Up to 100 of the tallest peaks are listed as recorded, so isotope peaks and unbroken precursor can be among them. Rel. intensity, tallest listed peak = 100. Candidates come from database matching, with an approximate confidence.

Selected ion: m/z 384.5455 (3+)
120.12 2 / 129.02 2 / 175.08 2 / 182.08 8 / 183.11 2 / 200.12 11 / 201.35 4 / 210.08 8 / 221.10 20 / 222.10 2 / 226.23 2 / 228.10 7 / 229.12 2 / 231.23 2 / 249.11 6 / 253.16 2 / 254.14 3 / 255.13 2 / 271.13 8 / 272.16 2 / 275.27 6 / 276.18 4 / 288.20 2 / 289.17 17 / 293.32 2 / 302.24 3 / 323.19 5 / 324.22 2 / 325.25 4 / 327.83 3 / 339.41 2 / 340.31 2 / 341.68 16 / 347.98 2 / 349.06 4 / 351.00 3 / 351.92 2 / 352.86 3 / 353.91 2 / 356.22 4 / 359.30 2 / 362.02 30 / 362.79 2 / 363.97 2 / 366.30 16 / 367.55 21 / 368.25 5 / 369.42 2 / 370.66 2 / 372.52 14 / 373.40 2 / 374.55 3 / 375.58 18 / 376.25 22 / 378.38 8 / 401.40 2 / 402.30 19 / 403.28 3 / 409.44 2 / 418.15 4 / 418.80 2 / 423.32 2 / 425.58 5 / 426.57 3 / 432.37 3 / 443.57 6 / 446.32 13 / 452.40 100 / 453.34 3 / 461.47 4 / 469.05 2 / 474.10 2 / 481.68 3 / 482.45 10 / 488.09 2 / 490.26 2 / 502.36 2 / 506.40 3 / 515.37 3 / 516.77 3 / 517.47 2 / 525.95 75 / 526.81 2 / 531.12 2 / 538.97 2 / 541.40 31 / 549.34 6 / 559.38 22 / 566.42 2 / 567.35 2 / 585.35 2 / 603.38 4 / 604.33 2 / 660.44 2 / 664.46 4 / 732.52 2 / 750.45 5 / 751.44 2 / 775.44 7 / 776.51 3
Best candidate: TFKPEFLNR (0.99)
Mods: none | Chemical formula: C54H82N14O14 | Monoisotopic mass: 1150.6135 Da | Backbone bonds with an ion: 7 of 8 | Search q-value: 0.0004
Fragment assignments: 452.40 is y7(2+), 525.95 is y8(2+), 221.10 is a2, 402.30 is y3, 375.58 is b6(2+), 289.17 is y2, 775.44 is y6, 549.34 is y4, 249.11 is b2, 750.45 is b6, 603.38 is b5, 776.51 is y6+i, 403.28 is y3+i, 175.08 is y1, 751.44 is b6+i, 604.33 is b5+i

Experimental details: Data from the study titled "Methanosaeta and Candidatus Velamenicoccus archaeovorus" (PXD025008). Recorded for this sample: run type: fraction series; organism: Methanosaeta and Candidatus Velamenicoccus archaeovorus (enrichment culture); material: cells; medium: methanogenic medium with limonene as carbon source; fraction: gel slice 10. Digestion enzyme: trypsin. The mass spectrometer used was LTQ Orbitrap Velos, with CID as the fragmentation method. MS2 resolution: low (0.5 m/z tolerance).